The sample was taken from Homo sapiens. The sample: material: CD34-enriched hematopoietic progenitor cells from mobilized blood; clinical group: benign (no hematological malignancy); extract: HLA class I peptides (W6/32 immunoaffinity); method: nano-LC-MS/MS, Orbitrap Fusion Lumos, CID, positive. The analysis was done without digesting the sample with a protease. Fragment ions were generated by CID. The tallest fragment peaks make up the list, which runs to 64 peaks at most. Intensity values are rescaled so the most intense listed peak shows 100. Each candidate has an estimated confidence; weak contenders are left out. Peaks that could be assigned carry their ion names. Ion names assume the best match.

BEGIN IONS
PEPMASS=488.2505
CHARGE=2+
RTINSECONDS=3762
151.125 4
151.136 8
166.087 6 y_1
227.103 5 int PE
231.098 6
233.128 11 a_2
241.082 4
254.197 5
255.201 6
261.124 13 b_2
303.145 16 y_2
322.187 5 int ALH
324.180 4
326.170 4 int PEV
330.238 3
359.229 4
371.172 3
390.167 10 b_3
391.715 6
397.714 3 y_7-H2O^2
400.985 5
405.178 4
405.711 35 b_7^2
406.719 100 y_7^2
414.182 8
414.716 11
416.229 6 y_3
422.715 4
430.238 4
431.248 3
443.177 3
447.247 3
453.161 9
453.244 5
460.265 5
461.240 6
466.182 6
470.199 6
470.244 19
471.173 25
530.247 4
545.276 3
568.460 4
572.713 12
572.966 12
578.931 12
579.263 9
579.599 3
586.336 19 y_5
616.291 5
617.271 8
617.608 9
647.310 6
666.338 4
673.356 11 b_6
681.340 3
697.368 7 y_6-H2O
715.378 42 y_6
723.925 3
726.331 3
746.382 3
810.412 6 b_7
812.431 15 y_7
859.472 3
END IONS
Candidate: YPEVALHF
Posterior probability: 99%
PTMs: none
Molecular formula: C48H66N10O12
Theoretical neutral mass: 974.4862 Da
Backbone bonds with an ion: 6 of 7
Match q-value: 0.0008
Residues the ladder does not order: V4-A5